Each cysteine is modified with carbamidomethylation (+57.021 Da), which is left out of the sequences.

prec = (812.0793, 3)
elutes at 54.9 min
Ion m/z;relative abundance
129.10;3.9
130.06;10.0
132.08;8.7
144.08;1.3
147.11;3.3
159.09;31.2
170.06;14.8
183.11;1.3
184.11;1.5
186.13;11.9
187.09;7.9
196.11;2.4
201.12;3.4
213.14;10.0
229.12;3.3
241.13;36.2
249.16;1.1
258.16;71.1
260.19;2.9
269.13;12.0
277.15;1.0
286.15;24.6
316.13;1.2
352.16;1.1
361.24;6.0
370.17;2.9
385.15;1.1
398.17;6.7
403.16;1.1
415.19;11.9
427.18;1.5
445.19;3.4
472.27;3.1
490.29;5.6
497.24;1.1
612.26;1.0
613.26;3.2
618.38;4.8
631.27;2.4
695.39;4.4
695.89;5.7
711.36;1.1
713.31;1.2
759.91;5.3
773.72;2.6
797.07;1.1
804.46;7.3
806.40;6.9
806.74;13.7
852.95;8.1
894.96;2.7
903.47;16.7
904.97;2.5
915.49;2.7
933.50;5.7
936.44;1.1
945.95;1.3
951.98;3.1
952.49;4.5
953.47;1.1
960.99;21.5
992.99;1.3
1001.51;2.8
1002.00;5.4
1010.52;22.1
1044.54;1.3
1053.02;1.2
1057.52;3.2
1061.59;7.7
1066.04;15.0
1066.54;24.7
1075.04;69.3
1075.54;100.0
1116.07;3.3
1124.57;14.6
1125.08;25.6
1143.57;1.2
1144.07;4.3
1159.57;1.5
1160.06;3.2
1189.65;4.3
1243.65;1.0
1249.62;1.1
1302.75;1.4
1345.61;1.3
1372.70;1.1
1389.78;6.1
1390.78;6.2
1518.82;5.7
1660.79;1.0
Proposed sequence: WVEVDTWESLQKEWKETLK
Estimated probability: 99%
Next best: n/a
Elemental formula: C113H168N26O34 | Calculated mass: 2433.2216 Da | Mass error: -2.3 ppm | Matched intensity: 78% | Organism: Homo sapiens
Fragment annotation:
y1-H2O 129.10
y1 147.11
imm. W 159.09
int(SL-H2O) 183.11
int(SL) 201.12
int(VE) 229.12
a2 258.16
y2 260.19
b2 286.15
int(WE) 316.13
y3 361.24
int(DTW-H2O) 385.15
int(DTW) 403.16
b3 415.19
int(EVDT) 445.19
y4-H2O 472.27
y4 490.29
y5 618.38
y11++ 695.39
y11++ M+1 695.89
y12++ 759.91
y6 804.46
precursor-NH3+++ 806.40
precursor-NH3+++ M+1 806.74
y13++ 852.95
y14-NH3++ 894.96
y14++ 903.47
y7-H2O 915.49
y7 933.50
y15-H2O++ 951.98
y15-NH3++ 952.49
y15++ 960.99
y16-H2O++ 1001.51
y16-NH3++ 1002.00
y16++ 1010.52
y8 1061.59
y17-H2O++ 1066.04
y17-NH3++ 1066.54
y17++ 1075.04
y17++ M+1 1075.54
y18-NH3++ 1116.07
y18++ 1124.57
y18++ M+1 1125.08
y9 1189.65
y10 1302.75
y11 1389.78
y11 M+1 1390.78
y12 1518.82

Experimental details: Sample organism: Homo sapiens. For digestion, trypsin was used. How were the ions fragmented? By HCD.